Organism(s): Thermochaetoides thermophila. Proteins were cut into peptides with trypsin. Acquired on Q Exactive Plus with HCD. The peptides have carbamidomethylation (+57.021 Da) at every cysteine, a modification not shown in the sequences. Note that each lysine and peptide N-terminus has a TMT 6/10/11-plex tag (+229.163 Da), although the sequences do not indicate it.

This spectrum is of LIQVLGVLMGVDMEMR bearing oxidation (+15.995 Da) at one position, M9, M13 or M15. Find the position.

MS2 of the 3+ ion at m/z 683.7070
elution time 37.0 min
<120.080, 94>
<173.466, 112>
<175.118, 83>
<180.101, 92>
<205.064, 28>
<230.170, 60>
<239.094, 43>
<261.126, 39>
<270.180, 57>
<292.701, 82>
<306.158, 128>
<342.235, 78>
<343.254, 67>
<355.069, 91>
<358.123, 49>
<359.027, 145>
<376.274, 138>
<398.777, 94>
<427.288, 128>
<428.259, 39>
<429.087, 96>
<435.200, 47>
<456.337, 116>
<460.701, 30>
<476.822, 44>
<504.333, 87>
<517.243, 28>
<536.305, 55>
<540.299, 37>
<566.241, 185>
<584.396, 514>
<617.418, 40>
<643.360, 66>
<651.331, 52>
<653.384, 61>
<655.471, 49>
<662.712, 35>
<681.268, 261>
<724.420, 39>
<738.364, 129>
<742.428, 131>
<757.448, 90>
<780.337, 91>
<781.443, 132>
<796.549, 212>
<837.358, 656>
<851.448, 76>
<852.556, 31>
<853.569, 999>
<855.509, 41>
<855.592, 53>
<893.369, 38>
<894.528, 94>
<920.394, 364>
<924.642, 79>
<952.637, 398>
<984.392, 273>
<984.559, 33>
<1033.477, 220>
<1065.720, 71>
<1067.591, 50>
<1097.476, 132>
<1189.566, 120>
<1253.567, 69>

The modification is placed on M9, which gives LIQVLGVLM(ox)GVDMEMR. Putting the modification on M9 matches y4 at 566.241, y5 at 681.268 and y7 at 837.358; putting it on M13 does not. Placement on M9 fits y4 at 566.241, y5 at 681.268 and y7 at 837.358; placement on M15 does not.

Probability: 0.99
Labelled peaks: 175.118 is y1; 205.064 is int. M(ox)G; 230.170 is whole tag; 261.126 is int. LM(ox); 270.180 is int. VLG; 306.158 is y2; 343.254 is b1; 435.200 is y3; 456.337 is b2; 566.241 is y4; 584.396 is b3; 681.268 is y5; 780.337 is y6; 796.549 is b5; 837.358 is y7; 853.569 is b6; 920.394 is y8-CH4SO; 924.642 is a7; 952.637 is b7; 984.392 is y8; 1033.477 is y9-CH4SO; 1065.720 is b8; 1097.476 is y9; 1189.566 is y11-CH4SO; 1253.567 is y11
Likely co-fragmented peptide: NAIDVLETLLSDCK (3+, m/z 683.71): 376.274 is y1; 536.305 is y2; 643.360 is b4; 651.331 is y3; 738.364 is y4; 742.428 is b5; 851.448 is y5; 855.509 is b6; 984.559 is b7